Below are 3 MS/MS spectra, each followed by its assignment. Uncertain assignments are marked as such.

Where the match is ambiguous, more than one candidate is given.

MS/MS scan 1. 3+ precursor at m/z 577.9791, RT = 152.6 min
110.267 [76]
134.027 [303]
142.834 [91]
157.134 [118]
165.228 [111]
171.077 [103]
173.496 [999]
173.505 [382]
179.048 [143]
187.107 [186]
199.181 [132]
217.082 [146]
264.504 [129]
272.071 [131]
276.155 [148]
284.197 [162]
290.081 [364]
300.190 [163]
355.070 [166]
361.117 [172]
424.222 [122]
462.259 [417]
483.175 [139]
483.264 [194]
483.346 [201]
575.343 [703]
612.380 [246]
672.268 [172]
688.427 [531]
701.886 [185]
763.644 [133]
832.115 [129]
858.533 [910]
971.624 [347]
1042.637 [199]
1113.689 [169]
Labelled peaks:
276.155	y2 +EK
462.259	y3 +K[Carboxymethyl]
575.343	y4 +L
688.427	y5 +I
858.533	y7 +GL
971.624	y8 +L
1042.637	y9 +A
1113.689	y10 +A
701.886	y12 2+ +C[Carboxymethyl]Q
217.082	b2 +ES
612.380	y11-H2O 2+
672.268	b6-H2O
284.197	internal-LGL
290.081	internal-C[Carboxymethyl]Q
361.117	internal-C[Carboxymethyl]QA
Top hit: ESLC[Carboxymethyl]QAALGLILK[Carboxymethyl]EK, probability 70%; other, probability 30%

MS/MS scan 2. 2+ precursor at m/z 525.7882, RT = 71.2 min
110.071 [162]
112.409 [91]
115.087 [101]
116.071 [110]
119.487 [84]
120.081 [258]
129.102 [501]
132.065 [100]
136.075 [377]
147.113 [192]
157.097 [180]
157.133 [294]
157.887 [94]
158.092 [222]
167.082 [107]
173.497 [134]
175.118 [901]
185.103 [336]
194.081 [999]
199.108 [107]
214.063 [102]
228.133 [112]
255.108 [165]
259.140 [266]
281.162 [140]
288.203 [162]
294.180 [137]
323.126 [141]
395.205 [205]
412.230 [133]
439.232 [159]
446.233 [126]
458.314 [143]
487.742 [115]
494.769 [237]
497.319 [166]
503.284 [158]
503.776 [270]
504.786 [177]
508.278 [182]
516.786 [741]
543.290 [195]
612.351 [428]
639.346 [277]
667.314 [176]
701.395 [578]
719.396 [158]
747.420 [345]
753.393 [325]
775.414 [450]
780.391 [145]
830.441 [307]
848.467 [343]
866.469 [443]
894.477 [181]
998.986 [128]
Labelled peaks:
175.118	y1 +R
439.232	y3 +YT
639.346	y5 +IS
753.393	y6 +N
866.469	y7 +L
185.103	b1 +[Formyl]-R
412.230	b3 +LN
612.351	b5 +IS
775.414	b6 +Y
158.092	y1-NH3
259.140	y2-NH3
848.467	y7-H2O
281.162	b2-NH3
395.205	b3-NH3
508.278	b4-NH3
516.786	precursor-H2O 2+
228.133	internal-LN
136.075	Imm-Y
Top hit: [Formyl]-RLNISYTR, probability 90%
Modified residues: formylation on the N-terminus | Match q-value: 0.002

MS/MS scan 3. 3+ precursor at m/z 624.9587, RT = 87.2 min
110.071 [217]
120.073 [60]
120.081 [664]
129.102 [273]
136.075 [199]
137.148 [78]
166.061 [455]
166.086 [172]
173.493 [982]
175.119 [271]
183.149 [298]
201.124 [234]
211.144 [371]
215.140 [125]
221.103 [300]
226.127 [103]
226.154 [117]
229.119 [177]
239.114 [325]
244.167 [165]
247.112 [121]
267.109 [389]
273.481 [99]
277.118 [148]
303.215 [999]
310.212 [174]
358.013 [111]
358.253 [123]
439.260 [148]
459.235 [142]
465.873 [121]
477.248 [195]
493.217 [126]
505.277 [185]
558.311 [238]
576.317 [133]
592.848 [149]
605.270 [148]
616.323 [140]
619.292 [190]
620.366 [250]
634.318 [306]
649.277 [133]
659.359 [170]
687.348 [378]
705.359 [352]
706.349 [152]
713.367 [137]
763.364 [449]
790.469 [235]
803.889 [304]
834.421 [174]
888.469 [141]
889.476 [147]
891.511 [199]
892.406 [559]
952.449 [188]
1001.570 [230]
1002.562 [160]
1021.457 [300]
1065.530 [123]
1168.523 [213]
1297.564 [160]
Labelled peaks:
175.119	y1 +R
303.215	y2 +K
505.277	y4 +SD
634.318	y5 +E
763.364	y6 +E
892.406	y7 +E
1021.457	y8 +E
1168.523	y9 +F
1297.564	y10 +E
649.277	y10 2+
803.889	y13 2+ +PLV
166.061	b1 +[Formyl]-H
267.109	b2 +T
477.248	b4 +PL
576.317	b5 +V
705.359	b6 +E
459.235	b4-H2O
558.311	b5-H2O
687.348	b6-H2O
834.421	b7-H2O
239.114	a2
619.292	precursor-NH3 3+
183.149	internal-PL-CO
201.124	internal-VE-CO
211.144	internal-PL
229.119	internal-VE
277.118	internal-EF
310.212	internal-PLV
439.260	internal-PLVE
110.071	Imm-H
120.081	Imm-F
Top hit: [Formyl]-HTPLVEFEEEESDKR, probability 85%; other, probability 15%
Modified residues: formylation on the N-terminus | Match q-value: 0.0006

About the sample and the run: Species of origin: Homo sapiens. Enzyme: trypsin. Acquisition instrument: Orbitrap Fusion.